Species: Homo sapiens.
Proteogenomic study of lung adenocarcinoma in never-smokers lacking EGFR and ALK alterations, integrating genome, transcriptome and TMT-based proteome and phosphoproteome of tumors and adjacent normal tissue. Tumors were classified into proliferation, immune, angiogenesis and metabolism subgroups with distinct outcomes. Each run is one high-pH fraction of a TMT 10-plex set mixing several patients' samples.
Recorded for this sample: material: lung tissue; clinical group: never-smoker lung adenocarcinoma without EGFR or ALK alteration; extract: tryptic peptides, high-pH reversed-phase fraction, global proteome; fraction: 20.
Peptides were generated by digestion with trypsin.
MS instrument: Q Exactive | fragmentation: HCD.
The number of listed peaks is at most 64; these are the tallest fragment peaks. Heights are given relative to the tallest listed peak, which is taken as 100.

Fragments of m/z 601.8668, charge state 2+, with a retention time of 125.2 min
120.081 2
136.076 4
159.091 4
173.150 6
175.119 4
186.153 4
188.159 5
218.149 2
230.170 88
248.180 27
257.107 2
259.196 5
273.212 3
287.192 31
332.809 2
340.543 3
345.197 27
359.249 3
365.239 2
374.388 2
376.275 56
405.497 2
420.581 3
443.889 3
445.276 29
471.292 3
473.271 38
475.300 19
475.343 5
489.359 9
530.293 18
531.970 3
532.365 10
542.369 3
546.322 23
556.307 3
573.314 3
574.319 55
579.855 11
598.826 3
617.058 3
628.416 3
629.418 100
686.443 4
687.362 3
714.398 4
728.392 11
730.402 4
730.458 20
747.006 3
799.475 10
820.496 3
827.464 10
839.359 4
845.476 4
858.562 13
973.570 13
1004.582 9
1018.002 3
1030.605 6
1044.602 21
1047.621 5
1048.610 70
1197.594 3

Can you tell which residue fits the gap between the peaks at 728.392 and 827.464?
The spacing of 99.072 matches valine (V), whose residue mass is 99.068.

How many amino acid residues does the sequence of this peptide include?
Residues: 7.

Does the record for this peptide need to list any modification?
Yes, the peptide carries a TMT 6/10/11-plex tag on the N-terminus and a TMT 6/10/11-plex tag on K7.

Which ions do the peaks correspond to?
159.091 [immonium W] | 230.170 [intact tag] | 259.196 [a1] | 287.192 [b1] | 359.249 [y1-NH3] | 376.275 [y1] | 445.276 [a2] | 473.271 [b2] | 475.343 [y2] | 532.365 [y3] | 546.322 [a3] | 556.307 [b3-H2O] | 574.319 [b3] | 629.418 [y4] | 728.392 [b5] | 827.464 [b6]

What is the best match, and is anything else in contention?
{"[TMT6plex]-GWTPGVK[TMT6plex]": 0.99}

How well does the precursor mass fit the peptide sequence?
Against the calculated m/z of 601.8685, the error is -2.9 ppm.

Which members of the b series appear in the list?
b1, b2, b3, b5 and b6.

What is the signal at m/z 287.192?
The annotation at m/z 287.192 is b1, which stands for the first residue (G), charge 1+.

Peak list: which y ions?
y1, y2, y3 and y4.